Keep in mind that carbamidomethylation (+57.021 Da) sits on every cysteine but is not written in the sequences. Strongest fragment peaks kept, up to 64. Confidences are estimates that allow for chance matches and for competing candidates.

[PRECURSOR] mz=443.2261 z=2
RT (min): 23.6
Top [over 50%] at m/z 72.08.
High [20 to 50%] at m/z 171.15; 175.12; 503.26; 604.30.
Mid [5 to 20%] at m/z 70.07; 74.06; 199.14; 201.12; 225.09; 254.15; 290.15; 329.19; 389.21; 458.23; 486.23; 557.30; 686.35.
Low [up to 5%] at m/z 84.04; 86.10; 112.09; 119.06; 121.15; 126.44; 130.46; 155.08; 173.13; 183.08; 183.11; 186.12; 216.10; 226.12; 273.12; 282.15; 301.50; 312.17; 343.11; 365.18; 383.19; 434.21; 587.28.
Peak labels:
ion	m/z
y1 +R	175.12
y2 +D	290.15
y3 +V	389.21
y4 +N	503.26
y5 +T	604.30
b2 +(pyro)-QA	183.08
b3 +V	282.15
b4 +T	383.19
y2-NH3	273.12
y4-NH3	486.23
y5-NH3	587.28
y6-NH3	686.35
b4-H2O	365.18
a1	84.04
a2	155.08
a3	254.15
internal-VT-CO	173.13
internal-VT-H2O	183.11
internal-VT	201.12
internal-TN	216.10
Imm-V	72.08
Imm-T	74.06
Imm-R-NH3	112.09
Peptide matches:
* (pyro)-QAVTNVDR | 0.99
Modified residues: cyclisation to pyroglutamate on the N-terminus; Share of listed intensity explained: 72%; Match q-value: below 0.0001; Order not fixed by the main ion series: Q1-A2

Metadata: Organism: Streptomyces peucetius subsp. caesius. Enzyme: trypsin. Mass spectrometer Q Exactive HF, fragmentation HCD.